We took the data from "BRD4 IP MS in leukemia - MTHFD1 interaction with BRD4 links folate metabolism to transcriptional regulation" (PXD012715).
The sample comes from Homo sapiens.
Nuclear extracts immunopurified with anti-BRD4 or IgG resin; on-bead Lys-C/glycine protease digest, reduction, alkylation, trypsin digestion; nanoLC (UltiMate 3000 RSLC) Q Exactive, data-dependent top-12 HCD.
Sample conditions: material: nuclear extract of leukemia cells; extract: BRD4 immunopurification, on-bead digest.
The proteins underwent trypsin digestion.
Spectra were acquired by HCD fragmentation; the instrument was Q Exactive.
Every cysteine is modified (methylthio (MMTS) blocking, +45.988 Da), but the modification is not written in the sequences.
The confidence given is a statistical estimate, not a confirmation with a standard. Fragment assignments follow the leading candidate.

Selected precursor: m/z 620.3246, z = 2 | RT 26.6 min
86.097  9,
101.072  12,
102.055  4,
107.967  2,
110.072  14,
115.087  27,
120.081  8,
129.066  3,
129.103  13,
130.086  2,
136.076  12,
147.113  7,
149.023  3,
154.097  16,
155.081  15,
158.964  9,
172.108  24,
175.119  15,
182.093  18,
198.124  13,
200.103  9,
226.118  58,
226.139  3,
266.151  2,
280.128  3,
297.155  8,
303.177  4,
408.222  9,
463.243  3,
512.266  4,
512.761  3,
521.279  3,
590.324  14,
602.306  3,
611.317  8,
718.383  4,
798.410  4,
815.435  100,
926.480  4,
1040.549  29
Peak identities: Imm-L/I (86.10), a(1) (101.07), a(2) (172.11), y(1) (175.12), b(2)-H2O (182.09), internal-PQ-CO (198.12), b(2) (200.10), internal-PQ (226.12), b(3)-NH3 (280.13), b(3) (297.16), y(2) (303.18), y(7) 2+ (408.22), y(8)-H2O 2+ (463.24), y(9)-NH3 2+ (512.27), y(5) (590.32), precursor-H2O 2+ (611.32), y(6) (718.38), y(7)-NH3 (798.41), y(7) (815.44), y(9) (1040.55)
Plausible peptides:
1. QAPQPQSSLQR	0.99
Modified residues: none
Chemical formula: C51H86N18O18
Theoretical neutral mass: 1238.6367 Da
Explained intensity: 69%
Bonds covered: 7 of 10
Order not shown by the fragments: Q1-A2, S7-L9